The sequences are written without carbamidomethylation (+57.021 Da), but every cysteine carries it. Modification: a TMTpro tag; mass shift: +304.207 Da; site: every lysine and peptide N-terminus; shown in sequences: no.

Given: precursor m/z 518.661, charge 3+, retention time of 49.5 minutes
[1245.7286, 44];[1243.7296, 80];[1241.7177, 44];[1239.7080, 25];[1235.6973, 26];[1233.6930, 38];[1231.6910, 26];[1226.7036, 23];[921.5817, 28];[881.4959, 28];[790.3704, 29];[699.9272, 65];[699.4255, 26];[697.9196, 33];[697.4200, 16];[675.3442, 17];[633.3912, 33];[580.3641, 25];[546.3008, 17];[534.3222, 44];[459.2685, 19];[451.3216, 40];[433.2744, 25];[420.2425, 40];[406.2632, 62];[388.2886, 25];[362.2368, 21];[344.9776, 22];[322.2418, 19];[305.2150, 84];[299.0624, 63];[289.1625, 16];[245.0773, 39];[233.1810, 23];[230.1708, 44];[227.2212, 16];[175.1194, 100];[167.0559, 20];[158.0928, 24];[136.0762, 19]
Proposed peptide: GATVVTGGKR 98%
Matched intensity: 26%; Bond coverage: 5 of 9; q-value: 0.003; Protein: Succinate-semialdehyde dehydrogenase, mitochondrial (Aldh5a1, P51650); Position in protein: 391-400; Species: Rattus norvegicus; Order not fixed by the main ion series: V5-K9
Peak annotations: 158.0928 is y1-NH3; 175.1194 is y1; 305.2150 is tag ion; 362.2368 is b1; 433.2744 is b2; 534.3222 is b3; 633.3912 is b4; 921.5817 is y6

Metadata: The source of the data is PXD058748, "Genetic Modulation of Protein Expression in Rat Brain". The sample comes from Rattus norvegicus. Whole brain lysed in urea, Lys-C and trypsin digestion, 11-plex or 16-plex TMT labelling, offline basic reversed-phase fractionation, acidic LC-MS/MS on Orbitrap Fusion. Recorded for this sample: material: whole brain. enzyme=trypsin. The spectra come from Orbitrap Fusion, and fragmentation was by HCD.